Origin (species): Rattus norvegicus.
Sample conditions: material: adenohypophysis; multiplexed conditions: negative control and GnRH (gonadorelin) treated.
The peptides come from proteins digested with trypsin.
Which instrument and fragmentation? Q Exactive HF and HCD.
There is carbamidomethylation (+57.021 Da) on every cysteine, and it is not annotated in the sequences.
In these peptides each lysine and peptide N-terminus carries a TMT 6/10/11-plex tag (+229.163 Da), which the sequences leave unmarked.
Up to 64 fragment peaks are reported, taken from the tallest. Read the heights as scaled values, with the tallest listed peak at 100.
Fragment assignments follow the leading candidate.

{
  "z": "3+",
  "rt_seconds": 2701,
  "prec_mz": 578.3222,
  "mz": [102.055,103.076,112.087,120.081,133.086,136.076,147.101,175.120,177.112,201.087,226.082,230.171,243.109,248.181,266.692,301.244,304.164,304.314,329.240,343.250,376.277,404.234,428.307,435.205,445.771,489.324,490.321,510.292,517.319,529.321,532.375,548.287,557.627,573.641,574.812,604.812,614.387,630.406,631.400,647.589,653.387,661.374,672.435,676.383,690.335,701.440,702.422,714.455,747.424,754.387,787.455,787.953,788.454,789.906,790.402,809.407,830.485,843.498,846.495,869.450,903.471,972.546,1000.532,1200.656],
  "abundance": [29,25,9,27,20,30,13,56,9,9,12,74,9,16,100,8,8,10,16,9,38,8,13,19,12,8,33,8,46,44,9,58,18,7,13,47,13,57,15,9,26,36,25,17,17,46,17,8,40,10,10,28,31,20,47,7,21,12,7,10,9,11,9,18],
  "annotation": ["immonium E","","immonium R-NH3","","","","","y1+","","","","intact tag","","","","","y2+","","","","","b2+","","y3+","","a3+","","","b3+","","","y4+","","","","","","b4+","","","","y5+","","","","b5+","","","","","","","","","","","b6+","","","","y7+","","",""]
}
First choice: SSLLAENQILMER 99%
Elemental formula: C71[13C]4H130N19[15N]O24S
Monoisotopic mass: 1731.9392 Da
Precursor mass error: +3.2 ppm
Explained intensity: 34%
Cleavages seen: 10 of 12
From protein: Protein Hook homolog 3 (Hook3, A0A8I5ZWS4)
Species: Rattus norvegicus
Precursor neutral mass: 1731.945 Da